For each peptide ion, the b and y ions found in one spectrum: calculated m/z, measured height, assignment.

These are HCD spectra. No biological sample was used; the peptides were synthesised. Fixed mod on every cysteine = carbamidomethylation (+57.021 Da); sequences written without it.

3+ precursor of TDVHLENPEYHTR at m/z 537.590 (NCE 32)
175.119/110 = y_1
207.116/140 = y_3^2
217.082/180 = b_2
276.167/150 = y_2
288.648/170 = y_4^2
401.696/480 = y_6^2
405.193/70 = b_7^2
413.226/400 = y_3
453.209/200 = b_4
453.719/50 = b_8^2
458.717/50 = y_7^2
523.239/20 = y_8^2
566.293/130 = b_5
576.289/1000 = y_4
579.781/80 = y_9^2
648.310/230 = y_10^2
695.336/200 = b_6
697.844/30 = y_11^2
705.331/270 = y_5
802.384/340 = y_6
809.379/590 = b_7
916.427/90 = y_7
1035.474/60 = b_9
1045.470/90 = y_8
1158.554/70 = y_9

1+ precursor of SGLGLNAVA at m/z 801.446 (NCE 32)
189.123/110 = y_2
258.145/210 = b_3
315.166/680 = b_4
428.250/390 = b_5
542.293/230 = b_6
613.330/1000 = b_7
712.399/150 = b_8

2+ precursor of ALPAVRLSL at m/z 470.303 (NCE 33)
132.102/30 = y_1
185.128/70 = b_2
219.134/20 = y_2
378.242/1000 = y_7^2
488.319/50 = y_4
587.388/290 = y_5
658.425/500 = y_6
755.477/510 = y_7

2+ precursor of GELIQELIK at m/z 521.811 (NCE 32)
147.113/260 = y_1
187.071/830 = b_2
260.197/150 = y_2
300.155/540 = b_3
372.237/50 = y_6^2
373.281/130 = y_3
413.239/40 = b_4
428.779/90 = y_7^2
502.324/220 = y_4
630.382/1000 = y_5
670.341/20 = b_6
743.466/900 = y_6
783.425/20 = b_7
856.550/560 = y_7

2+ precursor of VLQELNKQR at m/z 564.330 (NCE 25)
175.119/120 = y_1
213.160/240 = b_2
303.178/120 = y_2
341.218/160 = b_3
394.225/30 = y_6^2
431.272/70 = y_3
458.254/1000 = y_7^2
470.261/120 = b_4
514.796/710 = y_8^2
545.315/250 = y_4
583.345/60 = b_5
658.399/280 = y_5
697.388/20 = b_6
787.442/450 = y_6
825.483/20 = b_7
915.501/570 = y_7
953.541/50 = b_8
1028.585/20 = y_8

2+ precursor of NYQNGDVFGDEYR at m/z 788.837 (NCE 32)
175.119/370 = y_1
278.114/320 = b_2
338.182/300 = y_2
406.172/290 = b_3
467.225/450 = y_3
520.215/90 = b_4
582.252/90 = y_4
639.273/750 = y_5
786.342/930 = y_6
885.410/690 = y_7
1000.437/200 = y_8
1057.458/590 = y_9
1171.501/1000 = y_10
1299.560/310 = y_11

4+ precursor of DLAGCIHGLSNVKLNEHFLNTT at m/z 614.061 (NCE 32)
120.066/380 = y_1
221.113/240 = y_2
229.118/1000 = b_2
300.155/90 = b_3
335.156/70 = y_3
357.177/30 = b_4
448.240/20 = y_4
595.309/30 = y_5
608.651/60 = y_16^3
608.820/30 = y_10^2
620.312/50 = b_17^3
658.354/40 = y_11^2
669.335/370 = b_18^3
683.351/40 = b_13^2
699.690/20 = y_18^3
707.030/70 = b_19^3
718.697/180 = y_19^3
732.367/50 = y_6
742.376/390 = y_20^3
843.944/110 = y_15^2
912.474/90 = y_16^2
1003.499/130 = b_18^2
1088.537/40 = y_9

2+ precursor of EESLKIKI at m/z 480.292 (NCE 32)
132.102/1000 = y_1
259.092/200 = b_2
260.197/770 = y_2
307.734/50 = y_5^2
346.124/140 = b_3
351.250/190 = y_6^2
373.281/240 = y_3
414.745/360 = b_7^2
415.771/70 = y_7^2
459.209/100 = b_4
501.376/430 = y_4
587.304/130 = b_5
614.460/150 = y_5
700.388/240 = b_6
701.492/510 = y_6
828.483/420 = b_7

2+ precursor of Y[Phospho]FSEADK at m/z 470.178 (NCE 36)
147.113/390 = y_1
262.140/580 = y_2
333.177/590 = y_3
391.105/130 = b_2
462.219/150 = y_4
478.137/40 = b_3
549.251/1000 = y_5
696.320/210 = y_6

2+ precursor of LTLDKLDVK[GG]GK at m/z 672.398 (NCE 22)
147.113/180 = y_1
204.134/330 = y_2
215.139/340 = b_2
443.250/390 = b_4
446.272/260 = y_3
508.790/120 = y_8^2
545.341/400 = y_4
565.332/1000 = y_9^2
571.345/180 = b_5
615.856/730 = y_10^2
660.367/500 = y_5
684.429/330 = b_6
773.452/680 = y_6
799.456/460 = b_7
898.524/250 = b_8
901.547/520 = y_7
1016.573/460 = y_8
1129.658/310 = y_9
1140.662/470 = b_9
1197.684/160 = b_10

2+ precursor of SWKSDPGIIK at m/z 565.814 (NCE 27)
147.113/100 = y_1
260.197/120 = y_2
274.119/270 = b_2
402.214/30 = b_3
429.258/370 = y_8^2
436.219/20 = b_8^2
489.246/30 = b_4
522.298/80 = y_9^2
527.355/1000 = y_5
604.273/550 = b_5
642.382/40 = y_6
729.414/340 = y_7
758.347/30 = b_7
857.509/340 = y_8
871.431/110 = b_8
984.515/60 = b_9

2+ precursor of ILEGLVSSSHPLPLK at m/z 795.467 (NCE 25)
147.113/100 = y_1
227.175/320 = b_2
260.197/20 = y_2
356.218/90 = b_3
357.250/510 = y_3
413.239/270 = b_4
470.334/40 = y_4
526.324/280 = b_5
532.809/40 = y_10^2
567.386/420 = y_5
589.351/40 = y_11^2
617.861/270 = y_12^2
625.392/230 = b_6
682.383/780 = y_13^2
704.445/110 = y_6
712.424/60 = b_7
722.414/30 = b_14^2
738.925/290 = y_14^2
791.477/130 = y_7
799.456/30 = b_8
878.509/200 = y_8
886.488/30 = b_9
965.541/1000 = y_9
1023.547/200 = b_10
1064.610/820 = y_10
1120.600/30 = b_11
1177.694/110 = y_11
1233.684/350 = b_12
1234.715/340 = y_12
1330.737/20 = b_13
1363.758/320 = y_13
1443.821/90 = b_14